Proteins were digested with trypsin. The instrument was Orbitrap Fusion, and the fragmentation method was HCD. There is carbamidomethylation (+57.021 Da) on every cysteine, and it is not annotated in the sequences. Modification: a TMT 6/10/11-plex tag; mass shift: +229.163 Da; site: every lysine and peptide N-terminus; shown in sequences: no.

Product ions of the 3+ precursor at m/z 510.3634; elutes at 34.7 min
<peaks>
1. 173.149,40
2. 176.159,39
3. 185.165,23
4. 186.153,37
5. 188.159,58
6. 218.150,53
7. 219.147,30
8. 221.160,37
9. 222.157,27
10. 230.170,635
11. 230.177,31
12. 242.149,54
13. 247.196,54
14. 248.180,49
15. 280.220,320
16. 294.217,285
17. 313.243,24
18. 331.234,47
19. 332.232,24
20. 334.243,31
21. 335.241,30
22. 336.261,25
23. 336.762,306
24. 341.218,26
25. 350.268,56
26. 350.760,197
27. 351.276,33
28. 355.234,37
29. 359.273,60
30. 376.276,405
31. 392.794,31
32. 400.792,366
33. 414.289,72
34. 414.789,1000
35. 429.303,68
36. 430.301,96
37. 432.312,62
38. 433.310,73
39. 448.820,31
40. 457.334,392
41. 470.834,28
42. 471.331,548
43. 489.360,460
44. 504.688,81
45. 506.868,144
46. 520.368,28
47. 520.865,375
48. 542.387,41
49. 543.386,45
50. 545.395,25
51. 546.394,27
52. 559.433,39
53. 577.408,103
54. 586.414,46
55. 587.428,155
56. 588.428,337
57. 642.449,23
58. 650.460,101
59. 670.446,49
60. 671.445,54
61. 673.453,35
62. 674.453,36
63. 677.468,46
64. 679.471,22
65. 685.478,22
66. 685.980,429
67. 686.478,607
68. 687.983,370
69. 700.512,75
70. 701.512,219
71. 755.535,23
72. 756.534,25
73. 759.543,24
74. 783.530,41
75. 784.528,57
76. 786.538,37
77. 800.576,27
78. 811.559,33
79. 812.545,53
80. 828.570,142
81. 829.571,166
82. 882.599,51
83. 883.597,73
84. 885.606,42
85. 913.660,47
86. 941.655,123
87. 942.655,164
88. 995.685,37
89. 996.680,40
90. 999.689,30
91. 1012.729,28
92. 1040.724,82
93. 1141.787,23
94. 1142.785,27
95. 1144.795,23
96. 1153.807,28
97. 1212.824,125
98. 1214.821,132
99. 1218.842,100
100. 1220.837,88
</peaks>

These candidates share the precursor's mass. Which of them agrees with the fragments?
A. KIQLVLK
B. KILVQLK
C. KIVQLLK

KIQLVLK, option A. Count the b and y ions that match: 18 for A, 12 for B and 12 for C.

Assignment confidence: 0.99
Peak identities: 230.17 -> tag ion, 242.15 -> IQ internal, 294.22 -> b1++, 341.22 -> QLV internal, 350.76 -> b2++, 355.23 -> IQL internal, 376.28 -> y1, 414.79 -> b3++, 471.33 -> b4++, 489.36 -> y2, 504.69 -> precursor-NH3+++, 520.87 -> b5++, 559.43 -> a1, 577.41 -> b6++, 587.43 -> b1, 588.43 -> y3, 700.51 -> b2, 701.51 -> y4, 800.58 -> a3, 812.55 -> y5-NH3, 828.57 -> b3, 829.57 -> y5, 913.66 -> a4, 941.66 -> b4, 942.66 -> y6, 1012.73 -> a5, 1040.72 -> b5, 1153.81 -> b6